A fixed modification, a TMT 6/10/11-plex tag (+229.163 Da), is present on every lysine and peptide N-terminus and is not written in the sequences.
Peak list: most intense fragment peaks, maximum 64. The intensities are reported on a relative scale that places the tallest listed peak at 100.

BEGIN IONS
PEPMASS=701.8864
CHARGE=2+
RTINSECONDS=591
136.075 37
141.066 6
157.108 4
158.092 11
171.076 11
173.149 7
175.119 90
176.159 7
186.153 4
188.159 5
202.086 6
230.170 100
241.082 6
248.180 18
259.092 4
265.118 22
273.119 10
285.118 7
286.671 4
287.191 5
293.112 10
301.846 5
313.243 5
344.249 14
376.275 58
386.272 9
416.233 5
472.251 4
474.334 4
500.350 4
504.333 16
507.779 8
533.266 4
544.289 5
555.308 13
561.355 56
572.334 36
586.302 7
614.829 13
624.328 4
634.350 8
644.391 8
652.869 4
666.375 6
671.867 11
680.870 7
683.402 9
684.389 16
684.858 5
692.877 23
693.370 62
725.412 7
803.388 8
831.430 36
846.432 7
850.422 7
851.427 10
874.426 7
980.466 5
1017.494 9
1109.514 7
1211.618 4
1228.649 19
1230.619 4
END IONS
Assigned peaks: 175.119 -> y1, 533.266 -> y5, 831.430 -> y8, 1017.494 -> y10, 386.272 -> b1, 572.334 -> b3, 507.779 -> b8++, 1228.649 -> b10, 614.829 -> b10++, 157.108 -> y1-H2O, 158.092 -> y1-NH3, 273.119 -> y2-NH3, 555.308 -> b3-NH3, 725.412 -> b5-NH3, 1211.618 -> b10-NH3, 692.877 -> prec-H2O++, 693.370 -> prec-NH3++, 230.170 -> tag ion
Assignment: RADGLQGSVDR
Confidence: secure, 98%
Theoretical neutral mass: 1401.7527 Da; Error: +3.9 ppm; Bonds covered: 5 of 10; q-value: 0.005; Source protein: Paramyosin (A0A286QYA2); Neutral mass: 1401.758 Da

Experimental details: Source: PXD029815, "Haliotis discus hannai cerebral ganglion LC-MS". Sample from Haliotis discus hannai. Sample details: run type: fraction series; material: cerebral ganglion; time of day: 00:00 (group D) and 12:00 (group L) mixed in TMT set. Digestion: trypsin. The peptide ions were fragmented by HCD; the mass spectrometer was LTQ FT.